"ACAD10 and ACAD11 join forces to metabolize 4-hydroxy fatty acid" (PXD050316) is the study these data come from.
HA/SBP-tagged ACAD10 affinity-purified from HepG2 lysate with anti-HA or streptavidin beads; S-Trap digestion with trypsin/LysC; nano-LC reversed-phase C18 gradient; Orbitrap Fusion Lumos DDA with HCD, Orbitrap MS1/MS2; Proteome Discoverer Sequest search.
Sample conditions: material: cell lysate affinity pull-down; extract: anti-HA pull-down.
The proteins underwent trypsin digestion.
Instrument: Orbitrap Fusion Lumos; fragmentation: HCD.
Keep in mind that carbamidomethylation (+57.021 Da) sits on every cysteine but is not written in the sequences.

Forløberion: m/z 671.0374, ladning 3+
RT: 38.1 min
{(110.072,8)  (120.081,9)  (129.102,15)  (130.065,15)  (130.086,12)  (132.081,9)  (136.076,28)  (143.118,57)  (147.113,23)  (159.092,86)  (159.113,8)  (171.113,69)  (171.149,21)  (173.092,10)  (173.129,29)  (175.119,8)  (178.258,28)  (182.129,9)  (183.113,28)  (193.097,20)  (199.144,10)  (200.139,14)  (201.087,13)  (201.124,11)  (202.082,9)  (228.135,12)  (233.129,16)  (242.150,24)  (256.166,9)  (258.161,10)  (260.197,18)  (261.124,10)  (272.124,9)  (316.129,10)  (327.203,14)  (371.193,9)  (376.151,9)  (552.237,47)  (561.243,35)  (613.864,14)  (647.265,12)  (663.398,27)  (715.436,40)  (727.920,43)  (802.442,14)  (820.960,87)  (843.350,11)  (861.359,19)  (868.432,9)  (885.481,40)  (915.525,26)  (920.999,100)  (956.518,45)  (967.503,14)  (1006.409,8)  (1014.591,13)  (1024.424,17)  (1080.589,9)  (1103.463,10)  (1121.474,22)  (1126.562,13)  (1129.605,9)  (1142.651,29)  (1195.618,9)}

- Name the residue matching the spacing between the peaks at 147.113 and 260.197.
  The difference is 113.084, which corresponds to leucine or isoleucine (L/I), residue mass 113.084.

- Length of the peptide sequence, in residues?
  The peptide is 18 residues long.

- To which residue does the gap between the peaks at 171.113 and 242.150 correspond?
  Observed difference: 71.037. Matching residue: alanine (A). Residue mass: 71.037.

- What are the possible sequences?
  #1 VAAEWEVQNRIPSGTILK, confident

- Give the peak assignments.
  [(129.102, "y1-H2O"), (130.086, "y1-NH3"), (143.118, "a2"), (147.113, "y1"), (159.092, "immonium W"), (171.113, "b2"), (173.092, "int AE-CO"), (200.139, "int VQ-CO"), (201.087, "int AE"), (228.135, "int VQ"), (242.150, "b3"), (260.197, "y2"), (272.124, "int AAE"), (316.129, "int EW"), (371.193, "b4"), (613.864, "y11(2+)"), (663.398, "y12(2+)"), (715.436, "y7"), (727.920, "y13(2+)"), (820.960, "y14(2+)"), (885.481, "y15(2+)"), (920.999, "y16(2+)"), (956.518, "y17(2+)")]

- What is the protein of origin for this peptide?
  Acyl-CoA dehydrogenase family member 10 (ACAD10, Q6JQN1), residues 60 to 77.

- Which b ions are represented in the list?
  b2, b3 and b4.

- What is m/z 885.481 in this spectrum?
  Assignment for m/z 885.481: y15(2+), i.e. the last 15 residues (EWEVQNRIPSGTILK), charge 2+.